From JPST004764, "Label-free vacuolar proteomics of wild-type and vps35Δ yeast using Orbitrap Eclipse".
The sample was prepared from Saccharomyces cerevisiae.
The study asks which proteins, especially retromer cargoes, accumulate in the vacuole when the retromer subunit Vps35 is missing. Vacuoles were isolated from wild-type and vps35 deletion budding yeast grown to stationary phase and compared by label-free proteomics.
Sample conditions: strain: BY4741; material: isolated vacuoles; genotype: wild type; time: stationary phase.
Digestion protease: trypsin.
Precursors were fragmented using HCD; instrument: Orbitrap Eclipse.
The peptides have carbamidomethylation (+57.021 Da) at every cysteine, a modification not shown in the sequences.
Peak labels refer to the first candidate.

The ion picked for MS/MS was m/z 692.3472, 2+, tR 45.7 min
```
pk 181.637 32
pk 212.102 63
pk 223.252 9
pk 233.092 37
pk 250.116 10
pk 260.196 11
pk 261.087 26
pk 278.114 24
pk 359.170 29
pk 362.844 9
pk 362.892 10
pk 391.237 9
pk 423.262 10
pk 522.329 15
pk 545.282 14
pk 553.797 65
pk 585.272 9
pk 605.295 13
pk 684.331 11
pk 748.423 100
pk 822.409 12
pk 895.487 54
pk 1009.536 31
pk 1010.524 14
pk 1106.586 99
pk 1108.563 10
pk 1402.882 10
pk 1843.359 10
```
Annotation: 260.196: y2+, 423.262: y3+, 522.329: y4+, 748.423: y6+, 895.487: y7+, 1009.536: y8+, 1106.586: y9+, 553.797: y9++, 278.114: b2+, 545.282: y9-NH3++, 261.087: b2-NH3+, 250.116: a2+, 212.102: internal-NP, 359.170: internal-PNF, 684.331: internal-PNFPEV
Top candidate: YNPNFPEVYLK - 99%
Mods: none; Molecular formula: C67H94N14O18; Calculated mass: 1382.6871 Da; Precursor error: -5.2 ppm; Bond coverage: 7 of 10; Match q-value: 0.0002; Precursor neutral mass: 1382.680 Da; Specificity: one end was not made by the enzyme; Stretches of unproven order: Y1-N2, P6-E7, L10-K11